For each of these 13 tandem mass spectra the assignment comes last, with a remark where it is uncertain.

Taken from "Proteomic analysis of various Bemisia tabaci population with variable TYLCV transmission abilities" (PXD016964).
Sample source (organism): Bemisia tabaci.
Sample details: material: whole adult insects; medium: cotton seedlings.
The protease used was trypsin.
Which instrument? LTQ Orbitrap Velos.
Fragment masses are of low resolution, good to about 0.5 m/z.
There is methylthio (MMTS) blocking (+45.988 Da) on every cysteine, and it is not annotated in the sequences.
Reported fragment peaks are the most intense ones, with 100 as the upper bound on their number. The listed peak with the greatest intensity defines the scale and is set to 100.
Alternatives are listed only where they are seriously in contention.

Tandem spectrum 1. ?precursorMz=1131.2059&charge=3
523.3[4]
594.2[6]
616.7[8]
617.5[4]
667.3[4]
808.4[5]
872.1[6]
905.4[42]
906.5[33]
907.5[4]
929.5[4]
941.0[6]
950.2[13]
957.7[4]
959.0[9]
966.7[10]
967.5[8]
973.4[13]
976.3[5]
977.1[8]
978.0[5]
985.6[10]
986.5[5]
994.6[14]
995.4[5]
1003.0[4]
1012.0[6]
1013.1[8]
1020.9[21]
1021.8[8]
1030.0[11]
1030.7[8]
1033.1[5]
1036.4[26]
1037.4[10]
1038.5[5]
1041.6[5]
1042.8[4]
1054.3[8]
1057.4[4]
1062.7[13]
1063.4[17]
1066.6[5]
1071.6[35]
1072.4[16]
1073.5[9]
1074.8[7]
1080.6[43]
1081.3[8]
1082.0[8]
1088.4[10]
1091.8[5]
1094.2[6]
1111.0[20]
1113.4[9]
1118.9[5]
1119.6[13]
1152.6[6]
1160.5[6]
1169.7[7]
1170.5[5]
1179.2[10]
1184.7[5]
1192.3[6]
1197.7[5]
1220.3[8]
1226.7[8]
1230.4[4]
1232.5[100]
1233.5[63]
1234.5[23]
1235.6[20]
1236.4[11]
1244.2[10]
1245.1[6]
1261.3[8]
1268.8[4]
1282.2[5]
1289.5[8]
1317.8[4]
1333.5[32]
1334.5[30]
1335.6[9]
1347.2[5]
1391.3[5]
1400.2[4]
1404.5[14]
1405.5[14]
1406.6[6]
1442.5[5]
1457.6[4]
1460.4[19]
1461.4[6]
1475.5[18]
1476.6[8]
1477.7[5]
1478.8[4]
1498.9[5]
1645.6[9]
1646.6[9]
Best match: DSEGGHLNYDGTTLGQN[+0.9840]GVAATPVMPTLAQYGR, probability 80%; DSEGGHLNYDGTTLGQ[+0.9840]NGVAATPVMPTLAQYGR, probability 10%
Localization is not certain.
Observed mass: 3390.596 Da
What each peak is under the best match: 594.2: y5 | 808.4: y7 | 905.4: y8 | 1036.4: y9 | 1232.5: y11 | 1333.5: y12 | 1404.5: y13 | 1475.5: y14 | 966.7: y19++ | 1152.6: y23++ | 973.4: b9 | 1088.4: b10 | 1460.4: b14 | 1645.6: b16 | 959.0: b19++ | 994.6: b20++ | 1030.0: b21++ | 1080.6: b22++ | 1244.2: b25++ | 1457.6: y14-H2O | 1442.5: b14-H2O | 985.6: b20-H2O++ | 1071.6: b22-H2O++ | 1020.9: b21-H2O++ or y30+++ | 1037.4: y9 M+1 | 1233.5: y11 M+1 | 1334.5: y12 M+1 | 1405.5: y13 M+1 | 1461.4: b14 M+1 | 1476.6: y14 M+1 | 1646.6: b16 M+1

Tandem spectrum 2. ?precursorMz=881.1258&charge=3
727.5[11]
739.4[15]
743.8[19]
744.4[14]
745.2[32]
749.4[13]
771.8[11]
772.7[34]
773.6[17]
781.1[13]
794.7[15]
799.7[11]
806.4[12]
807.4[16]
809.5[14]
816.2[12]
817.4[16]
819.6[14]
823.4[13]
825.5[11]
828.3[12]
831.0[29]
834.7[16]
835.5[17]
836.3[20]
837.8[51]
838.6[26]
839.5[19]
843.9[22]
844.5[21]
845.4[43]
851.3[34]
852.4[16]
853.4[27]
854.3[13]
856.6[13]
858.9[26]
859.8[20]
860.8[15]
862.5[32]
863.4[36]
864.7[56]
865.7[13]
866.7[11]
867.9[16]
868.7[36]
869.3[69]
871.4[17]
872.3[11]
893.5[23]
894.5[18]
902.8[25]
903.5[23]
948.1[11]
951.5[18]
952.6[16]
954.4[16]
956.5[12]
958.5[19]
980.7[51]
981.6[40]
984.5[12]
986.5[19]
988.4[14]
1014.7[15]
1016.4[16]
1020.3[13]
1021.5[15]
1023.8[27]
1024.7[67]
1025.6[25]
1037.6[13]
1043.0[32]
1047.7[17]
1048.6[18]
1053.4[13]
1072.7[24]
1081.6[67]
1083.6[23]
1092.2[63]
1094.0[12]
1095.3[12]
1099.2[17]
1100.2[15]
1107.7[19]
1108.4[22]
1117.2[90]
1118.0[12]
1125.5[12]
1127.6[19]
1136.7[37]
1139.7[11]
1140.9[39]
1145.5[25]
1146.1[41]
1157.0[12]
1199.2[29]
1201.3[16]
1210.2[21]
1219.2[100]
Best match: ENTISEATDAKLKSVVTNFLAGFNA as its M+1 isotope, probability 99%
Modified residues: none | Calculated monoisotopic mass: 2639.3443 Da | Observed mass: 2640.356 Da (M+1 peak) | Residues the ladder does not order: E1-N2, T3-I4, E6-V15, F19-L20, G22-F23
What each peak is: 739.4: y7 | 853.4: y8 | 954.4: y9 | 1053.4: y10 | 1048.6: y20++ | 1092.2: y21++ | 1199.2: y23++ | 1081.6: b20++ | 1117.2: b21++ | 1219.2: b23++ | 851.3: b24+++ | 854.3: y8 M+1

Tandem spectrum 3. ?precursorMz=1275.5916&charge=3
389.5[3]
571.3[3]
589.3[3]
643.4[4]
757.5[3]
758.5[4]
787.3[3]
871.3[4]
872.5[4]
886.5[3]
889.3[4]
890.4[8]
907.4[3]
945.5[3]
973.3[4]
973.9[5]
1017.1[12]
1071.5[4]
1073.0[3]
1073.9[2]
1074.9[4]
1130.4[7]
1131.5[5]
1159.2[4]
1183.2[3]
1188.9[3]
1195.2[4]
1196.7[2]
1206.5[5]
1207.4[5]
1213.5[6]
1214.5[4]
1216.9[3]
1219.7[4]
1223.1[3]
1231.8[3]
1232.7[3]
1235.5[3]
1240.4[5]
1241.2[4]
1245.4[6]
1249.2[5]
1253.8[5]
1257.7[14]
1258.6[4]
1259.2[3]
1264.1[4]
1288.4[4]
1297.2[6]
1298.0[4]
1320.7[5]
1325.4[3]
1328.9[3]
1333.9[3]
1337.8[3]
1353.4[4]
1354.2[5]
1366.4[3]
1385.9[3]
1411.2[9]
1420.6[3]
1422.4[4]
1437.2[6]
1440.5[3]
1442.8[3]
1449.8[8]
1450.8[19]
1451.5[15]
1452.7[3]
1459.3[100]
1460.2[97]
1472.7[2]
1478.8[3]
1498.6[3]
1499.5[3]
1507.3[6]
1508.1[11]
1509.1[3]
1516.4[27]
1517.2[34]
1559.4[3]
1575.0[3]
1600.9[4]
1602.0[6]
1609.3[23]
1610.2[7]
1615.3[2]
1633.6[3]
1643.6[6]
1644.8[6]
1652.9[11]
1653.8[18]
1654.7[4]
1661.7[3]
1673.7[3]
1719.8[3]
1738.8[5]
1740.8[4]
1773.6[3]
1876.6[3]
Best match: EGYGLSWNPNLN[+0.9840]GYLLSASDDHTICLWDINATPK, probability 20%; EGYGLSWNPNLNGYLLSASDDHTICLWDINATPK as its M+1 isotope, probability 15%; EGYGLSWNPNLNGYLLSASDDHTICLWDIN[+0.9840]ATPK, probability 10%
Observed mass: 3823.753 Da
What each peak is under the best match: 643.4: y6 | 758.5: y7 | 1206.5: y10 | 1420.6: y12 | 1017.1: y18++ | 1354.2: y24++ | 1411.2: y25++ | 1459.3: y26++ | 1517.2: y27++ | 907.4: b8 | 1253.8: b23++ | 1740.8: b31++ | 1450.8: y26-H2O++ | 589.3: b6-H2O | 890.4: b8-NH3 | 1661.7: b15-H2O | 1508.1: y27-H2O++ or y27-NH3++

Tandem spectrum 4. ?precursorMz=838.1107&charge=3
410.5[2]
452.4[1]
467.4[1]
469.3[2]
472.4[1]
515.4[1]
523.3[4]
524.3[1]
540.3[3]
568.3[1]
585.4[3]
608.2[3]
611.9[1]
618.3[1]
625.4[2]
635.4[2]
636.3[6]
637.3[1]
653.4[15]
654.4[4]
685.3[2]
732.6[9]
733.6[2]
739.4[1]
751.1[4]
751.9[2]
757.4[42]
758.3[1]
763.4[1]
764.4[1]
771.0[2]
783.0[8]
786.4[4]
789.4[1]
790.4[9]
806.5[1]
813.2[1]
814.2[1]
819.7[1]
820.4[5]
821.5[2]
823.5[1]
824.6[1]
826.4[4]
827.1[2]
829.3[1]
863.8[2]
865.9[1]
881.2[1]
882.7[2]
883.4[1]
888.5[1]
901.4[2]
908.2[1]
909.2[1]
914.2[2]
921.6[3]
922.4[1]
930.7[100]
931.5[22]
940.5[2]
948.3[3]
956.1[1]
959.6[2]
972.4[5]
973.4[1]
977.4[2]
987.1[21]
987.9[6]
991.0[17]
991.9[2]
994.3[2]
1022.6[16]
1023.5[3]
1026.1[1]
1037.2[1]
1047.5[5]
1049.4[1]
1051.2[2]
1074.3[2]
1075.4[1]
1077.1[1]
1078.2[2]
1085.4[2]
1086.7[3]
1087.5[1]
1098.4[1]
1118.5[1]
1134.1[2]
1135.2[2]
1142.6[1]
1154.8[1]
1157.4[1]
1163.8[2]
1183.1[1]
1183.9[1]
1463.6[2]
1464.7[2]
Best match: WGPQALPVVTPSGHLADTPEVAAAK, probability 99%
Modified residues: none | Calculated monoisotopic mass: 2511.3122 Da | Mass error: -0.8 ppm | Observed mass: 2511.310 Da | Residues the ladder does not order: P7-V9, P11-L15, T18-K25
What each peak is: 786.4: y8 | 901.4: y9 | 972.4: y10 | 1463.6: y15 | 732.6: y15++ | 783.0: y16++ | 930.7: y19++ | 987.1: y20++ | 1022.6: y21++ | 1086.7: y22++ | 1135.2: y23++ | 757.4: y23+++ | 1163.8: y24++ | 540.3: b5 | 653.4: b6 | 948.3: b9 | 771.0: b15++ | 921.6: y19-H2O++ | 523.3: b5-NH3 | 636.3: b6-NH3 | 524.3: b5-NH3 M+1 | 637.3: b6-NH3 M+1 | 654.4: b6 M+1 | 973.4: y10 M+1 | 1464.7: y15 M+1

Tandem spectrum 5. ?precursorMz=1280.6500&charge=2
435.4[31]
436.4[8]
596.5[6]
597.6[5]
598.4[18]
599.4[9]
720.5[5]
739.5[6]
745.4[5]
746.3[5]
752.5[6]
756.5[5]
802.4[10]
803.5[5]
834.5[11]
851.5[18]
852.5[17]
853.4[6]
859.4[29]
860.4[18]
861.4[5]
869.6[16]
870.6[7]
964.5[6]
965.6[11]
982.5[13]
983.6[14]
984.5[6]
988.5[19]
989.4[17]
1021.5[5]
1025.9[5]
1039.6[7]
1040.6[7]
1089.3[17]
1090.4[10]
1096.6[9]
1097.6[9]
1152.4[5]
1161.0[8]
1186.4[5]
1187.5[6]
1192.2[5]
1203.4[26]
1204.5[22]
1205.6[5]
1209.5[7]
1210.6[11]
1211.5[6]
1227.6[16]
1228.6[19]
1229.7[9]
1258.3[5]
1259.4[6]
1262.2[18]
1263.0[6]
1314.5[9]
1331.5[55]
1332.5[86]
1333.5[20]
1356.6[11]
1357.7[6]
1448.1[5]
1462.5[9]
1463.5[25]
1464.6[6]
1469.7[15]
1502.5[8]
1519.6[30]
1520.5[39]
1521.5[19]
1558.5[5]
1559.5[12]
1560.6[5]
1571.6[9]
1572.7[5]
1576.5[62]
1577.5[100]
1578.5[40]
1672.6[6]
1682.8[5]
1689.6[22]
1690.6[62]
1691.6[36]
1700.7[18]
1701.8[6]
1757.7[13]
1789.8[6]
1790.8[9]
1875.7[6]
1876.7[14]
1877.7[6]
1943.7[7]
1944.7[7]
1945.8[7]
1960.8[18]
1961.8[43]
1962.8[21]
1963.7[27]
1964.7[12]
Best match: AAIINISSVLGGMGAN[+0.9840]TEGGFYPYR as its M+1 isotope, probability 90%
Modified residues: deamidation on N16 | Calculated monoisotopic mass: 2558.2475 Da | Observed mass: 2559.285 Da (M+1 peak) | Residues the ladder does not order: A1-I3, I4-I6, G14-N16, P23-R25
What each peak is: 435.4: y3 | 598.4: y4 | 745.4: y5 | 802.4: y6 | 859.4: y7 | 988.5: y8 | 1089.3: y9 | 1332.5: y12 | 1463.5: y13 | 1520.5: y14 | 1577.5: y15 | 1690.6: y16 | 1789.8: y17 | 1876.7: y18 | 1152.4: y22++ | 596.5: b6 | 869.6: b9 | 982.5: b10 | 1039.6: b11 | 1096.6: b12 | 1227.6: b13 | 1571.6: b17 | 1700.7: b18 | 1757.7: b19 | 1961.8: b21 | 1186.4: y10-H2O | 1187.5: y10-NH3 | 1258.3: y11-NH3 | 1314.5: y12-H2O | 1502.5: y14-H2O | 1559.5: y15-H2O | 1672.6: y16-H2O | 851.5: b9-H2O | 964.5: b10-H2O | 965.6: b10-NH3 | 1021.5: b11-H2O | 1209.5: b13-H2O | 1210.6: b13-NH3 | 1682.8: b18-H2O | 436.4: y3 M+1 | 599.4: y4 M+1 | 803.5: y6 M+1 | 860.4: y7 M+1 | 870.6: b9 M+1 | 1090.4: y9 M+1 | 1211.5: b13-NH3 M+1 | 1333.5: y12 M+1 | 1464.6: y13 M+1 | 1521.5: y14 M+1 | 1572.7: b17 M+1 | 1578.5: y15 M+1 | 1691.6: y16 M+1 | 1701.8: b18 M+1 | 1877.7: y18 M+1 | 1962.8: b21 M+1

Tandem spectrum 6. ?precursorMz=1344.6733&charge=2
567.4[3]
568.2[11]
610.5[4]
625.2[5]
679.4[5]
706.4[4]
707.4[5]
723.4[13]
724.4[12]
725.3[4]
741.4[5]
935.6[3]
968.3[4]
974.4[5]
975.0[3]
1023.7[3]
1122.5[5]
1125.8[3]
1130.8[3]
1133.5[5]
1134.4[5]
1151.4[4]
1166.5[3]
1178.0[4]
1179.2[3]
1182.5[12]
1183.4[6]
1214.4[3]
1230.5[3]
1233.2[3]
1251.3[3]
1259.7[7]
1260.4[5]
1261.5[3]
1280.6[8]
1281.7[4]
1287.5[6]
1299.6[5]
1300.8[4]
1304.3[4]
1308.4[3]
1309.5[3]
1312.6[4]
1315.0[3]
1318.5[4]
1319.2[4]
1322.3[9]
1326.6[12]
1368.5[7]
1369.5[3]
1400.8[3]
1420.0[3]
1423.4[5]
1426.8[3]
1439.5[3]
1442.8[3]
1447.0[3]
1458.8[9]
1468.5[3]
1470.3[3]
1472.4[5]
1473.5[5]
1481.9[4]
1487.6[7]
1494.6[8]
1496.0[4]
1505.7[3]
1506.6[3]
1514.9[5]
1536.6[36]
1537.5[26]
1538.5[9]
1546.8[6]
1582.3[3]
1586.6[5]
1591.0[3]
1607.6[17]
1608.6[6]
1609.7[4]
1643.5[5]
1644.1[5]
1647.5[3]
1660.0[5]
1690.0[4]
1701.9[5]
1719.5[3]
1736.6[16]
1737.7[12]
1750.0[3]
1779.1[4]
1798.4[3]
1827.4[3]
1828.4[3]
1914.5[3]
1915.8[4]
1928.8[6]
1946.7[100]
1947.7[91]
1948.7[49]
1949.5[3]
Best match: QASINAGVPIEAPAWTINMLCGSGLK as its M+1 isotope, probability 90%
Modified residues: only the fixed ones | Calculated monoisotopic mass: 2686.3281 Da | Observed mass: 2687.332 Da (M+1 peak) | Residues the ladder does not order: A2-V8, P9-I10, T16-I17, N18-K26
What each peak is: 968.3: y9 | 1182.5: y11 | 1368.5: y12 | 1439.5: y13 | 1536.6: y14 | 1607.6: y15 | 1736.6: y16 | 1946.7: y18 | 1280.6: y25++ | 1151.4: b12 | 1505.7: b15 | 1928.8: y18-H2O | 568.2: b6-NH3 | 625.2: b7-NH3 | 1133.5: b12-H2O | 1230.5: b13-H2O | 1487.6: b15-H2O | 723.4: y7 or b8-H2O | 1183.4: y11 M+1 | 1369.5: y12 M+1 | 1506.6: b15 M+1 | 1537.5: y14 M+1 | 1608.6: y15 M+1 | 1737.7: y16 M+1 | 1947.7: y18 M+1

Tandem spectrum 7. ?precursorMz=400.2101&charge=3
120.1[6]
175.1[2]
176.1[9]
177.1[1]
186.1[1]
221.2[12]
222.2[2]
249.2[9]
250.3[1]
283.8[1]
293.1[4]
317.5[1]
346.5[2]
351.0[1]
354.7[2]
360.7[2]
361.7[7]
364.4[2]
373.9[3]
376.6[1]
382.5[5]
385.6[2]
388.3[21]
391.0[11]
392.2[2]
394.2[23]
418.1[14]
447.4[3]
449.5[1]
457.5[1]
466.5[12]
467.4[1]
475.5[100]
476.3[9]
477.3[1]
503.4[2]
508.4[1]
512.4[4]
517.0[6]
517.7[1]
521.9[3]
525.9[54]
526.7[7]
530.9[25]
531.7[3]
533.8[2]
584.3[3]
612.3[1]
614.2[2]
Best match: FTDIHHSGKR as its M+1 isotope, probability 99%
Modified residues: none | Calculated monoisotopic mass: 1196.6051 Da | Observed mass: 1197.608 Da (M+1 peak) | Residues the ladder does not order: I4-H5, S7-K9
What each peak is: 175.1: y1 | 447.4: y4 | 584.3: y5 | 418.1: y7++ | 475.5: y8++ | 525.9: y9++ | 249.2: b2 | 364.4: b3 | 512.4: b9++ | 466.5: y8-H2O++ | 517.0: y9-H2O++ | 221.2: a2 | 394.2: parent-H2O+++

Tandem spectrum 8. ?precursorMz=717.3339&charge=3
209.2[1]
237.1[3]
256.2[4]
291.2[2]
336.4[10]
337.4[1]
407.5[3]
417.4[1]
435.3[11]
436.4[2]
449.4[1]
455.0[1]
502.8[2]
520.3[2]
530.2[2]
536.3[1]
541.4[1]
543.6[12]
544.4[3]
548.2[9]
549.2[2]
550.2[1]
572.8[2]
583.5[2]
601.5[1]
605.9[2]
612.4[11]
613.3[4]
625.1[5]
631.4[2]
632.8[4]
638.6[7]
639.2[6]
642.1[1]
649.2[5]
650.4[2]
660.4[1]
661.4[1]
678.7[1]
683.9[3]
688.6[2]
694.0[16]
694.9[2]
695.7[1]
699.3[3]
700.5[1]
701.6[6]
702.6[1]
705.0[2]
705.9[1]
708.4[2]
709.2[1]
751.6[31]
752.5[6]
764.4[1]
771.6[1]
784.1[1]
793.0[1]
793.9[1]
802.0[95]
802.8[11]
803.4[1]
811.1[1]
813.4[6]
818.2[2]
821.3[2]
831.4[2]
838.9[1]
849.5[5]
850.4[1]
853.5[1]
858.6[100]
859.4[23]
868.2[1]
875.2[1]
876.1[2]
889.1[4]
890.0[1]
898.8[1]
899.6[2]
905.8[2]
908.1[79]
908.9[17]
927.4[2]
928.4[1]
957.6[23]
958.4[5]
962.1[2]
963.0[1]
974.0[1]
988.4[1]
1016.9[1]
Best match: SCVVITDYGEESPALDHLR, probability 99%
Modified residues: only the fixed ones | Calculated monoisotopic mass: 2148.9820 Da | Mass error: -1.0 ppm | Observed mass: 2148.980 Da | Residues the ladder does not order: S1-C2, G9-R19
What each peak is: 612.4: y11++ | 694.0: y12++ | 751.6: y13++ | 802.0: y14++ | 858.6: y15++ | 908.1: y16++ | 957.6: y17++ | 237.1: b2 | 336.4: b3 | 435.3: b4 | 548.2: b5 | 649.2: b6 | 927.4: b8 | 631.4: b6-H2O | 705.0: b13-H2O++ | 520.3: a5 | 436.4: b4 M+1 | 549.2: b5 M+1 | 928.4: b8 M+1

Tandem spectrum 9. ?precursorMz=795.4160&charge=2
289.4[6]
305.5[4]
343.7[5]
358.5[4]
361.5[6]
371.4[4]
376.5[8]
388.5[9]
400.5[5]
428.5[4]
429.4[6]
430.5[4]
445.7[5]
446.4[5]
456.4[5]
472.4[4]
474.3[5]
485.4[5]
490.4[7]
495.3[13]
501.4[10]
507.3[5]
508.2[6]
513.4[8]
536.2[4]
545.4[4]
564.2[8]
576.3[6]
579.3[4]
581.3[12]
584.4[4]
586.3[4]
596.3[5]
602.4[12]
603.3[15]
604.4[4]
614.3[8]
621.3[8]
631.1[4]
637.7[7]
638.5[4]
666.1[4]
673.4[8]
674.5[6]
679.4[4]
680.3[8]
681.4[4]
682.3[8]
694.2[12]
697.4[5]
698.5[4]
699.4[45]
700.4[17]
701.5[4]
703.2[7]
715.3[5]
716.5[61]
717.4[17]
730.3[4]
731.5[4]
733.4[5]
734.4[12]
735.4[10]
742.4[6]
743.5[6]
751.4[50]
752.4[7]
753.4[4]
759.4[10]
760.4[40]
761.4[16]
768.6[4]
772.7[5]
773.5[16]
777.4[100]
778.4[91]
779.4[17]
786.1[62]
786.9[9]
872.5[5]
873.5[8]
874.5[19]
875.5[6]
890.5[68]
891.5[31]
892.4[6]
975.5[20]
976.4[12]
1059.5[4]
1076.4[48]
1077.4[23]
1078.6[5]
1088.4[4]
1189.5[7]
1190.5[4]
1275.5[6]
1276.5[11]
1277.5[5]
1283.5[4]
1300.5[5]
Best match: SPQSLTTNSATLVNR as its M+1 isotope, probability 99%
Modified residues: none | Calculated monoisotopic mass: 1587.8216 Da | Observed mass: 1588.817 Da (M+1 peak) | Residues the ladder does not order: P2-Q3, L12-R15
What each peak is: 501.4: y4 | 602.4: y5 | 673.4: y6 | 760.4: y7 | 874.5: y8 | 975.5: y9 | 1076.4: y10 | 1189.5: y11 | 1276.5: y12 | 751.4: y14++ | 513.4: b5 | 614.3: b6 | 715.3: b7 | 495.3: b5-H2O | 596.3: b6-H2O | 697.4: b7-H2O | 485.4: a5 | 786.1: parent-H2O++ | 761.4: y7 M+1 | 875.5: y8 M+1 | 976.4: y9 M+1 | 1077.4: y10 M+1 | 1190.5: y11 M+1 | 1277.5: y12 M+1

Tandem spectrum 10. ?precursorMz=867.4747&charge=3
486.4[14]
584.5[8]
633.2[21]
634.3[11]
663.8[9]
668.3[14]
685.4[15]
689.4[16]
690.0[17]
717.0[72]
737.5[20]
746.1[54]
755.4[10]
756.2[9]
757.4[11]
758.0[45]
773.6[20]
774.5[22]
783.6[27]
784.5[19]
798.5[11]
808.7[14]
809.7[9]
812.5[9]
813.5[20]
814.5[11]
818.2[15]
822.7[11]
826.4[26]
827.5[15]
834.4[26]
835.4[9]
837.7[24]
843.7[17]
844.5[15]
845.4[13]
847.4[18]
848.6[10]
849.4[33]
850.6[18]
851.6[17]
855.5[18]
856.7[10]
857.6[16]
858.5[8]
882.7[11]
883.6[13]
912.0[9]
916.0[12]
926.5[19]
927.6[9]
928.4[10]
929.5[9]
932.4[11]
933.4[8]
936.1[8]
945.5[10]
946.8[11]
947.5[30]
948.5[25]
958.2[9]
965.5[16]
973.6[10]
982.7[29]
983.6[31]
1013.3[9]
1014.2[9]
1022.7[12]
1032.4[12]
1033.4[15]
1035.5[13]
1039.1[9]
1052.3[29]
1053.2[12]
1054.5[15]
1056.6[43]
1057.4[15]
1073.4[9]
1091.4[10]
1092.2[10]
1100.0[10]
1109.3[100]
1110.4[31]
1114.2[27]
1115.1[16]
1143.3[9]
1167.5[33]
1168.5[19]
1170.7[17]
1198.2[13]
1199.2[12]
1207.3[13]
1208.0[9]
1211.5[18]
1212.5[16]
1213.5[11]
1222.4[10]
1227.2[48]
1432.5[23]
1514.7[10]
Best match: KSDQLLQIQLPLLGSNDCVDLLK as its M+1 isotope, probability 99%
Modified residues: only the fixed ones | Calculated monoisotopic mass: 2598.3761 Da | Observed mass: 2599.402 Da (M+1 peak) | Residues the ladder does not order: K1-L6, P11-L12, N16-D17, C18-V19
What each peak is: 965.5: y8 | 1052.3: y9 | 1109.3: y10 | 1222.4: y11 | 1432.5: y13 | 717.0: y13++ | 773.6: y14++ | 685.4: b6 | 813.5: b7 | 926.5: b8 | 1054.5: b9 | 1167.5: b10 | 689.4: b12++ | 746.1: b13++ | 774.5: b14++ | 818.2: b15++ | 932.4: b17++ | 1056.6: b19++ | 1114.2: b20++ | 1170.7: b21++ | 1227.2: b22++ | 668.3: y12++ or b6-NH3 | 814.5: b7 M+1 | 927.6: b8 M+1 | 1053.2: y9 M+1 | 1110.4: y10 M+1 | 1168.5: b10 M+1

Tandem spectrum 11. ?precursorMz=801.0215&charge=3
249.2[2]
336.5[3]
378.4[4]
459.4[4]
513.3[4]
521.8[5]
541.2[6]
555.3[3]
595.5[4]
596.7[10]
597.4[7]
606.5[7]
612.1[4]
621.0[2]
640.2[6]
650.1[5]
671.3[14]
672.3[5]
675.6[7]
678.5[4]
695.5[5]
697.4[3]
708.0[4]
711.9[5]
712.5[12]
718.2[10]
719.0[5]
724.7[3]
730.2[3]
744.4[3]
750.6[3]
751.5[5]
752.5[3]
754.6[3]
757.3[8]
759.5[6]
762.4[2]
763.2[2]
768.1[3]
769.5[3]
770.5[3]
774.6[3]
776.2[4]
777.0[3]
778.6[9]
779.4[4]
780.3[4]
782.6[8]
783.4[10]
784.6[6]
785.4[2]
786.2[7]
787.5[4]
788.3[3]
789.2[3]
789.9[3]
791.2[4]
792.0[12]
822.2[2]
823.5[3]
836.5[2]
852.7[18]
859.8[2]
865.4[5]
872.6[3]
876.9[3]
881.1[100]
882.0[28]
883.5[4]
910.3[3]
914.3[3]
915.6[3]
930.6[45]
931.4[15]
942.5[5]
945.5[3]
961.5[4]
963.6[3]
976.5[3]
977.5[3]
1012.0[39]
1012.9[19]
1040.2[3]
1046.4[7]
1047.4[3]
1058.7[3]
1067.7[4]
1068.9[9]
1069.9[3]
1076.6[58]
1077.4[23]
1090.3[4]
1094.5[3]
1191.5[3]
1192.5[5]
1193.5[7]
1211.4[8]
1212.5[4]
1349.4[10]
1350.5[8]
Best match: CVEYVGWQEAFKQDPDFHR as its M+1 isotope, probability 99%
Modified residues: only the fixed ones | Calculated monoisotopic mass: 2399.0463 Da | Observed mass: 2400.043 Da (M+1 peak) | Residues the ladder does not order: C1-V2, W7-A10, F11-Q13, P15-R19
What each peak is: 671.3: y5 | 786.2: y6 | 852.7: y13++ | 881.1: y14++ | 930.6: y15++ | 1012.0: y16++ | 1076.6: y17++ | 718.2: y17+++ | 541.2: b4 | 640.2: b5 | 1211.4: b10 | 672.3: y5 M+1 | 1212.5: b10 M+1

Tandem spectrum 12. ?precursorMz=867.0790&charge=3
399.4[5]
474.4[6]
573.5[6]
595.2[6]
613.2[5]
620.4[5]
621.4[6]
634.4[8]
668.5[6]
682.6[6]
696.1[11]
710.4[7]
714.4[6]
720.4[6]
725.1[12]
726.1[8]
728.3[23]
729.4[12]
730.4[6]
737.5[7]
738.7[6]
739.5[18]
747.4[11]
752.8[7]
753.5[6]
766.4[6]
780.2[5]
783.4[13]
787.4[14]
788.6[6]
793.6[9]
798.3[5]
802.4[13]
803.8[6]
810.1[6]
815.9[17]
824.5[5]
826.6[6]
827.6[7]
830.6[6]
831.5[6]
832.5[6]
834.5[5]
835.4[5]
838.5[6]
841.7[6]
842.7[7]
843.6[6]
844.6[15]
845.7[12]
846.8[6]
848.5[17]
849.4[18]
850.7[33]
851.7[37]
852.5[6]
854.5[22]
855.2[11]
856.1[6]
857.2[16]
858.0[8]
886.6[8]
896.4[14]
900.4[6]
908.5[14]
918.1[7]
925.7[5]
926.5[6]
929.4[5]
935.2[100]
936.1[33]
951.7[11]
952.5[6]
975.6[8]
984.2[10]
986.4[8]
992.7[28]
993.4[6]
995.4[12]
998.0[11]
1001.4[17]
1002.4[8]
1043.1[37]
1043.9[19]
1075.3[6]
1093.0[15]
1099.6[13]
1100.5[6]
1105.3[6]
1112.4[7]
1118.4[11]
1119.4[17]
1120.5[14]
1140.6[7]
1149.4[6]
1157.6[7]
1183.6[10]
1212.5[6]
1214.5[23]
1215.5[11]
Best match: DADETVTWITEKDVVLSSDDFGR as its M+1 isotope, probability 90%
Modified residues: none | Calculated monoisotopic mass: 2597.2133 Da | Observed mass: 2598.215 Da (M+1 peak) | Residues the ladder does not order: D1-V14, S18-R23
What each peak is: 696.1: y6 | 783.4: y7 | 896.4: y8 | 802.4: b14++ | 851.7: b15++ | 908.5: b16++ | 793.6: b14-H2O++ | 995.4: y9 or b18++

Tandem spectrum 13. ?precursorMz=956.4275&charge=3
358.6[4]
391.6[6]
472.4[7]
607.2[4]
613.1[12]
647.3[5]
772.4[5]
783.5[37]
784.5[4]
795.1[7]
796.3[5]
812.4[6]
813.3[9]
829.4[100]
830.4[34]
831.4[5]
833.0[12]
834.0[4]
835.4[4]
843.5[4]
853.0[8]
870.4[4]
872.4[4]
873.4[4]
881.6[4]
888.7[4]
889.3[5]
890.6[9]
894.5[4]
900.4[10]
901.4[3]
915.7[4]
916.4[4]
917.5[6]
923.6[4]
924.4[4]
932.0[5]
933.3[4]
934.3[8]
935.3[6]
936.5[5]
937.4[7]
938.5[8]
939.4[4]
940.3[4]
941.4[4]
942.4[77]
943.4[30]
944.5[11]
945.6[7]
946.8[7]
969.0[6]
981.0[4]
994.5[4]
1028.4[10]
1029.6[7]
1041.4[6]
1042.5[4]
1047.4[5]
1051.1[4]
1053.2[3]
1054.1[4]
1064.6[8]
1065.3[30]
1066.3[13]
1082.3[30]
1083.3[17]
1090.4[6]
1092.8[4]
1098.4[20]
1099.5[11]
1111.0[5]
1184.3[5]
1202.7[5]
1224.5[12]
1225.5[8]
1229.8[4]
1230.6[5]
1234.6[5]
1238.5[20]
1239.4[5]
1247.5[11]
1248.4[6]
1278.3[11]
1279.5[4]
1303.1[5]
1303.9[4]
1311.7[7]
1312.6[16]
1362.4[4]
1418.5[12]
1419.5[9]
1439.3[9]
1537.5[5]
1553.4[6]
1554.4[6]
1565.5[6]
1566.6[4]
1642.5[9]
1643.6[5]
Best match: LVADTFNSIEGMSCQ[+0.9840]PVQGAM[+15.9949]YAFPK, probability 50%; LVADTFNSIEGMSCQPVQ[+0.9840]GAM[+15.9949]YAFPK, probability 25%; LVADTFNSIEGMSCQPVQGAM[+15.9949]YAFPK as its M+1 isotope, probability 10%
Observed mass: 2866.261 Da
What each peak is under the best match: 772.4: y6 | 900.4: y8 | 1028.4: y9 | 1224.5: y11 | 613.1: y11++ | 889.3: y16++ | 1054.1: y19++ | 1111.0: y20++ | 647.3: b6 | 1090.4: b10 | 1278.3: b12 | 1312.6: b24++ | 607.2: y5-H2O | 813.3: b15-H2O++ | 901.4: y8 M+1 | 1029.6: y9 M+1 | 1225.5: y11 M+1 | 1279.5: b12 M+1